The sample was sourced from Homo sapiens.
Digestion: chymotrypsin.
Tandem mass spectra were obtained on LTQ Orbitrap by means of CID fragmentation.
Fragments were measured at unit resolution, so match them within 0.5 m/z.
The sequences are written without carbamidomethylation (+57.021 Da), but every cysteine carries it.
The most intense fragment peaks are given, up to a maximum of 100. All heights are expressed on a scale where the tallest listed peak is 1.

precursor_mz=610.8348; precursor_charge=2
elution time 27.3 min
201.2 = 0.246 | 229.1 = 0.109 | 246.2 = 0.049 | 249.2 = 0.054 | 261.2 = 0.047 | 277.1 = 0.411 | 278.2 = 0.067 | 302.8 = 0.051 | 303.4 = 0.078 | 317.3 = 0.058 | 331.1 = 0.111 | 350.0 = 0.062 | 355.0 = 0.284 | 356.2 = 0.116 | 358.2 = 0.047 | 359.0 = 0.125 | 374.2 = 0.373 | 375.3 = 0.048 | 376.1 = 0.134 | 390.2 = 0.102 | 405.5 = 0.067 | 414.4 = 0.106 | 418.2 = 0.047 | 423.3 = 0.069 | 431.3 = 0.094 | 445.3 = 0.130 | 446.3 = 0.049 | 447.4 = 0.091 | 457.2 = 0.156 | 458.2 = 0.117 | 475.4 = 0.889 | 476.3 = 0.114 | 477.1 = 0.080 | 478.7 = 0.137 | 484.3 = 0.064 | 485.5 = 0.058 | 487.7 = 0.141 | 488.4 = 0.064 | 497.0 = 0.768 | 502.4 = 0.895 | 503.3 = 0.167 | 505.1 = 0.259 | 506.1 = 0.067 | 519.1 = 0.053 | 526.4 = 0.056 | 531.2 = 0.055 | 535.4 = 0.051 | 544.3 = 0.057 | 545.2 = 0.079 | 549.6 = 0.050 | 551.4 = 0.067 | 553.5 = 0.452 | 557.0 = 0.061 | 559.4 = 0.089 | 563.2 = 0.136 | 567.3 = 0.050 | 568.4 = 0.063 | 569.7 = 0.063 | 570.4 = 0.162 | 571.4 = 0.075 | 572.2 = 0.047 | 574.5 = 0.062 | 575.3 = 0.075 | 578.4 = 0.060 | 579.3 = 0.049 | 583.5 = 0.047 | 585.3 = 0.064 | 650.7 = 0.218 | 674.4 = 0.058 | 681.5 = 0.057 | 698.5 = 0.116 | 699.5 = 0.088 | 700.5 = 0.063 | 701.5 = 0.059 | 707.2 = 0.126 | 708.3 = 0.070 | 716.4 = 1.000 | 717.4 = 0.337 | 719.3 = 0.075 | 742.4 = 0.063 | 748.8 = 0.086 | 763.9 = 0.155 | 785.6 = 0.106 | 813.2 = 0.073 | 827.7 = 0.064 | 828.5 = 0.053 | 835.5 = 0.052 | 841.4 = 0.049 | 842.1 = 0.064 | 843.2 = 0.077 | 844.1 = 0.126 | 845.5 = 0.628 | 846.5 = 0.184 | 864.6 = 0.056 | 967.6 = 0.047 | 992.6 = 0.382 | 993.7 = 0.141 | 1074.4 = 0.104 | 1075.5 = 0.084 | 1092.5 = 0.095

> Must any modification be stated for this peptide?
None to report.

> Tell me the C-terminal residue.
Lysine, written K.

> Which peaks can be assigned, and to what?
| m/z | ion |
|---|---|
| 374.2 | y3 |
| 445.3 | y4 |
| 502.4 | y5 |
| 716.4 | y7 |
| 845.5 | y8 |
| 992.6 | y9 |
| 497.0 | y9++ |
| 553.5 | y10++ |
| 229.1 | b2 |
| 376.1 | b3 |
| 505.1 | b4 |
| 719.3 | b6 |
| 484.3 | y5-H2O |
| 585.3 | y6-H2O |
| 358.2 | b3-H2O |
| 201.2 | a2 |
| 375.3 | y3 iso1 |
| 446.3 | y4 iso1 |
| 503.3 | y5 iso1 |
| 506.1 | b4 iso1 |
| 717.4 | y7 iso1 |
| 846.5 | y8 iso1 |
| 993.7 | y9 iso1 |

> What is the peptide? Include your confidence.
DIFELTGAARK
Probability: 99%

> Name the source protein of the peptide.
Thrombospondin-1 (THBS1, P07996), residues 32 to 42.